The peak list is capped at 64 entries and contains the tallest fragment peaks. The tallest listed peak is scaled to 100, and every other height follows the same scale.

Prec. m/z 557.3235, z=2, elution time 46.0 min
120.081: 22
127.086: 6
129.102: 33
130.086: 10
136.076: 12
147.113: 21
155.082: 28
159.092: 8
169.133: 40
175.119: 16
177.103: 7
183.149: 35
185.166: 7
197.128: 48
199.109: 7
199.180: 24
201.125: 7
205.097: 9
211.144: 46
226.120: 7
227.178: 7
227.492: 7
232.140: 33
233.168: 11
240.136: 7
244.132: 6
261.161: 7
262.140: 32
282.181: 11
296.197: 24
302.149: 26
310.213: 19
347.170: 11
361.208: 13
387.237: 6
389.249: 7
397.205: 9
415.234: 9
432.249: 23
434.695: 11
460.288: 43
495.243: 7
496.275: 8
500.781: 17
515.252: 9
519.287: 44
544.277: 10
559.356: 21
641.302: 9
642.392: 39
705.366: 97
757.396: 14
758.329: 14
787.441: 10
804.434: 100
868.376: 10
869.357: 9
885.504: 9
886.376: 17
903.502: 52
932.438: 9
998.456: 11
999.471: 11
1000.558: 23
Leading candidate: LPVVWSISGR
Certainty: 99%
Alternatives: none
Elemental formula: C52H84N14O13; Error: -1.6 ppm; Bond coverage: 7 of 9; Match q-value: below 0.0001; Residues whose order the peaks leave open: S6-S8
Ions assigned: 159.09: imm(W), 169.13: int. PV-CO, 175.12: y1, 183.15: a2, 197.13: int. PV, 211.14: b2, 232.14: y2, 296.20: int. PVV, 302.15: y3-NH3, 310.21: b3, 500.78: y9^2, 519.29: y5, 705.37: y6, 804.43: y7, 903.50: y8, 1000.56: y9

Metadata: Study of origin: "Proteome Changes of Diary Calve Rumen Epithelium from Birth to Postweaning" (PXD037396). The sample comes from Bos taurus. Experimental condition: strain: Holstein; material: rumen epithelium. Digest: trypsin. Fragmentation was carried out by HCD, with Q Exactive HF as the instrument.